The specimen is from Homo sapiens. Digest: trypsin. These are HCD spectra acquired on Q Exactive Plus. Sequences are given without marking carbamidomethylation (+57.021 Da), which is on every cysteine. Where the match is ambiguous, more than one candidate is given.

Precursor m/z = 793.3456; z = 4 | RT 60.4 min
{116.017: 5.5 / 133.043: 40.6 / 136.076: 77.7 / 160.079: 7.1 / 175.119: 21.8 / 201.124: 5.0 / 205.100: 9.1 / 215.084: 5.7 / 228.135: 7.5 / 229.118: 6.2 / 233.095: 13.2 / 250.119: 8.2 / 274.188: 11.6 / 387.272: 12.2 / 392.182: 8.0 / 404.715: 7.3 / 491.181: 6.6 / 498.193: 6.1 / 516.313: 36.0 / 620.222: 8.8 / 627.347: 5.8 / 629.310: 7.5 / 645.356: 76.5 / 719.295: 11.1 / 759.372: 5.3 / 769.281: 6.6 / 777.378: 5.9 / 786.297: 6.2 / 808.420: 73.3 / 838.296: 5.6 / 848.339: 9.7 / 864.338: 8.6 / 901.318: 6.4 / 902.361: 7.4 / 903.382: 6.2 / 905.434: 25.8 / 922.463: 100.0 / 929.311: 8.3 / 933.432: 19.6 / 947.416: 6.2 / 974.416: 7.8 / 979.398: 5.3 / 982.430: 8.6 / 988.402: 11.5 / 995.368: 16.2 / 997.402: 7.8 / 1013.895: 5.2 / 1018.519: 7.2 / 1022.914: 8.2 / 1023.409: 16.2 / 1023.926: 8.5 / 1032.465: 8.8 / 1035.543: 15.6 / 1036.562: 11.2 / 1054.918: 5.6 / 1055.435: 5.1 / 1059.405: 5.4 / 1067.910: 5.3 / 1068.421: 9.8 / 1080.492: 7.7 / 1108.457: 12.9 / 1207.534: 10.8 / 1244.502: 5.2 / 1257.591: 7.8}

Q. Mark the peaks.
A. imm(C(cam)) (133.043); imm(Y) (136.076); y1 (175.119); int(EV-CO) (201.124); a2 (205.100); b2-H2O (215.084); int(IN) (228.135); int(EV) (229.118); b2 (233.095); y2 (274.188); y3 (387.272); y6²⁺ (404.715); b4 (491.181); y4 (516.313); b5 (620.222); y5-H2O (627.347); y5 (645.356); b6 (719.295); y6 (808.420); b7 (848.339); b16²⁺ (902.361); y7-NH3 (905.434); y7 (922.463); b18-H2O²⁺ (979.398); y17²⁺ (982.430); b18²⁺ (988.402); b8 (995.368); y8-NH3 (1018.519); y8 (1035.543); b19-H2O²⁺ (1059.405); b19²⁺ (1068.421); b9 (1108.457); b10 (1207.534)

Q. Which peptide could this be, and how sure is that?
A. MTEEEVEM[+15.9949]LVAGHEDSN[+0.9840]GCINYEELVR, probability 85%

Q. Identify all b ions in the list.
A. b2, b4, b5, b6, b7, b8, b9, b10, b16, b18 and b19.

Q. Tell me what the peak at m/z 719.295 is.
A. m/z 719.295 represents b6, namely the first 6 residues (MTEEEV), charge 1+.

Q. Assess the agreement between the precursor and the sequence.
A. Referenced to the computed m/z of 793.3454, the error is +0.2 ppm.

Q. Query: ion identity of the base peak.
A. m/z 922.463 is identified as y7, representing the last 7 residues (NYEELVR), charge 1+.